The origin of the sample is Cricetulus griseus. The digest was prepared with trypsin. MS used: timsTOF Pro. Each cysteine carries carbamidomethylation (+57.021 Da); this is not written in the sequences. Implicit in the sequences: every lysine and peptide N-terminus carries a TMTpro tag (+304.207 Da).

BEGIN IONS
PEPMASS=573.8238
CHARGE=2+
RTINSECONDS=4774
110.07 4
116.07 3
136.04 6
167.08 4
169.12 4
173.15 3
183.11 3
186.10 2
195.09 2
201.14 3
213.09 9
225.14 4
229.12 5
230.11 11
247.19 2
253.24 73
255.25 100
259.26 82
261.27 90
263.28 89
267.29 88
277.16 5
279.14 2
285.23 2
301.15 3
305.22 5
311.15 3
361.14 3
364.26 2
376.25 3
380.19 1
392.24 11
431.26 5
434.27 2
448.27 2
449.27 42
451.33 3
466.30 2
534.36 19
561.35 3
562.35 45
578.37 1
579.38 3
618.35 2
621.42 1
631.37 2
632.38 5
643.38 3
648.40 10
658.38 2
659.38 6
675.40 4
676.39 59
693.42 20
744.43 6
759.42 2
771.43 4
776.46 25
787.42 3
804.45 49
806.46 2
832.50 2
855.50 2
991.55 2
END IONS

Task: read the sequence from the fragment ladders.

In neutral form, the 2+ precursor at m/z 573.8238 has a mass of 1145.633 Da.

b fragments, read from the N-terminus, starting with one proton (1.007):
b1 392.24: +391.23 = S with the terminal +304.21
b2 449.27: +57.03 = G
b3 562.35: +113.08 = L/I
b4 676.39: +114.04 = N
b5 804.45: +128.06 = Q
The last b ion falls 324.18 short of MH+ minus water, which corresponds to a gap (residues unknown)

So far the sequence reads SGLNQ(324.18 Da), with masses in place of the unread parts. L = Leu or Ile.

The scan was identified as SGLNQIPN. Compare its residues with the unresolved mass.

IPN weighs 324.180, for the gap of 324.18.
Whole peptide: calculated 1145.637 Da, measured 1145.633.

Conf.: 98%
Ion assignments: 230.11 -> y_2, 392.24 -> b_1, 449.27 -> b_2, 562.35 -> b_3, 676.39 -> b_4, 804.45 -> b_5, 213.09 -> y_2-NH3, 431.26 -> b_2-H2O, 658.38 -> b_4-H2O, 787.42 -> b_5-NH3, 534.36 -> a_3, 648.40 -> a_4